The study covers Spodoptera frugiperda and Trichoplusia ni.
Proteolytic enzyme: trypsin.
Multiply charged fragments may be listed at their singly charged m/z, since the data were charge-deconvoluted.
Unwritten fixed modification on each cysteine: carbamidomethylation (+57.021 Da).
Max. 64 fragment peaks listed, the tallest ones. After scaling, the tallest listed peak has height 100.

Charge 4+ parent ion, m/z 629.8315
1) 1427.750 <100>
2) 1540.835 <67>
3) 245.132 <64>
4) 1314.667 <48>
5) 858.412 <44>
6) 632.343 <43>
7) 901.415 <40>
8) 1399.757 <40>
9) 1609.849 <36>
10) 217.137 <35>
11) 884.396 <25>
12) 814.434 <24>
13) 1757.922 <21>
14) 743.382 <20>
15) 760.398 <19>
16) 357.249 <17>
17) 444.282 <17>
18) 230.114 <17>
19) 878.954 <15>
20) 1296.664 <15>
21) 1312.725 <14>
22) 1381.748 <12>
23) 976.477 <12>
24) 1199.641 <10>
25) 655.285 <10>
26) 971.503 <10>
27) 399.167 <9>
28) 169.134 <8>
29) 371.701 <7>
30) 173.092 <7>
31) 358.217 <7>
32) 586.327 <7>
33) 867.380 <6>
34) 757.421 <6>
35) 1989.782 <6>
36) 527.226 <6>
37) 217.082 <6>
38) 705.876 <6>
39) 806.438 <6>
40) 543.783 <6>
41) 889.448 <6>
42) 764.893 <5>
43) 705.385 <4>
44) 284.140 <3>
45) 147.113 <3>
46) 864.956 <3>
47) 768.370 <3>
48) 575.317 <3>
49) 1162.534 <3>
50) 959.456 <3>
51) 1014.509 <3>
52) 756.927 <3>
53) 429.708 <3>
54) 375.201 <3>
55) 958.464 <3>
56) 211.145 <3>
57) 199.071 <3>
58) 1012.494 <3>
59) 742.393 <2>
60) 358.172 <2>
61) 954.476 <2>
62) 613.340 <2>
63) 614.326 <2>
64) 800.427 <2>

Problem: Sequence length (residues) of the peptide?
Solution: 22 residues long.

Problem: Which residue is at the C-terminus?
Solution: K, that is, lysine.

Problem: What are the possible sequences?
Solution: IDLRDDRETLSLLSEQGMSPLK, probability 99%

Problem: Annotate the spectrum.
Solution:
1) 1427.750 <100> b12
2) 1540.835 <67> b13
3) 245.132 <64> ?
4) 1314.667 <48> b11
5) 858.412 <44> ?
6) 632.343 <43> y6
7) 901.415 <40> ?
8) 1399.757 <40> a12
9) 1609.849 <36> b14-18
10) 217.137 <35> ?
11) 884.396 <25> ?
12) 814.434 <24> b14^2
13) 1757.922 <21> ?
14) 743.382 <20> y7-17
15) 760.398 <19> y7
16) 357.249 <17> y3
17) 444.282 <17> y4
18) 230.114 <17> ?
19) 878.954 <15> b15^2
20) 1296.664 <15> b11-18
21) 1312.725 <14> ?
22) 1381.748 <12> ?
23) 976.477 <12> y9
24) 1199.641 <10> ?
25) 655.285 <10> ?
26) 971.503 <10> b17^2
27) 399.167 <9> ?
28) 169.134 <8> ?
29) 371.701 <7> y7-18^2
30) 173.092 <7> ?
31) 358.217 <7> ?
32) 586.327 <7> ?
33) 867.380 <6> ?
34) 757.421 <6> ?
35) 1989.782 <6> ?
36) 527.226 <6> ?
37) 217.082 <6> internal SE
38) 705.876 <6> b12-17^2
39) 806.438 <6> ?
40) 543.783 <6> ?
41) 889.448 <6> y8
42) 764.893 <5> ?
43) 705.385 <4> b12-18^2
44) 284.140 <3> ?
45) 147.113 <3> y1
46) 864.956 <3> ?
47) 768.370 <3> ?
48) 575.317 <3> y5
49) 1162.534 <3> ?
50) 959.456 <3> y9-17
51) 1014.509 <3> ?
52) 756.927 <3> ?
53) 429.708 <3> ?
54) 375.201 <3> ?
55) 958.464 <3> y9-18
56) 211.145 <3> internal PL
57) 199.071 <3> internal SE-18
58) 1012.494 <3> ?
59) 742.393 <2> y7-18
60) 358.172 <2> ?
61) 954.476 <2> ?
62) 613.340 <2> b5
63) 614.326 <2> b10^2
64) 800.427 <2> ?